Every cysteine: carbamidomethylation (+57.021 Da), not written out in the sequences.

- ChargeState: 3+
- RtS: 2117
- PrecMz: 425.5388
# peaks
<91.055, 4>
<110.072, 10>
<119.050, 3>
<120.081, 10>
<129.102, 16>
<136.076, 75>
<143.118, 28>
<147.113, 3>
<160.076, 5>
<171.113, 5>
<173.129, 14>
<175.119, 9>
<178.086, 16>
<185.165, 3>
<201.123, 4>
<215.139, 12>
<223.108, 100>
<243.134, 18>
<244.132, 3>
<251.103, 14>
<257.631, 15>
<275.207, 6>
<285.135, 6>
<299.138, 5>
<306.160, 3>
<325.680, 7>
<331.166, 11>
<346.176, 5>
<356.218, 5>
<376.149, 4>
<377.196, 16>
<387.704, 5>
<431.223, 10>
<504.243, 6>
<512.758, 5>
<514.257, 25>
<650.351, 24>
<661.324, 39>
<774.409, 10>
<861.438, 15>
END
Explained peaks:
- 175.119: y1
- 306.160: y2
- 377.196: y3
- 514.257: y4
- 257.631: y4^2+
- 661.324: y5
- 331.166: y5^2+
- 774.409: y6
- 387.704: y6^2+
- 861.438: y7
- 431.223: y7^2+
- 512.758: y8^2+
- 251.103: b2
- 504.243: y8-17^2+
- 223.108: a2
- 173.129: int SI-28
- 201.123: int SI
- 285.135: int FH
- 110.072: imm H
- 120.081: imm F
- 136.076: imm Y
Suggested sequence: SYYSIFHAMR [very high, 99%]
Modified residues: none | Calculated mass: 1273.5914 Da | Intensity explained: 70% | Bonds covered: 8 of 9 | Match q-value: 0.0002 | Protein: HEPN domain protein (ANACAC_02345, B0MF10) | Position in protein: 38-47 | Protein's organism: Anaerostipes caccae

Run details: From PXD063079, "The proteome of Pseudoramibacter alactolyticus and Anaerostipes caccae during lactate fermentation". The study's record names Anaerostipes caccae and Pseudoramibacter alactolyticus. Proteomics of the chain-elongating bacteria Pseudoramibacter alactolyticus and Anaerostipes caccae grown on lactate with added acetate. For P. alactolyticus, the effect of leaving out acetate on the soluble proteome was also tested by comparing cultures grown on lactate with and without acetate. Recorded for this sample: material: cells; time: mid-exponential phase. The peptides result from digestion with trypsin. The measurements used Q Exactive as the mass spectrometer and HCD for fragmentation.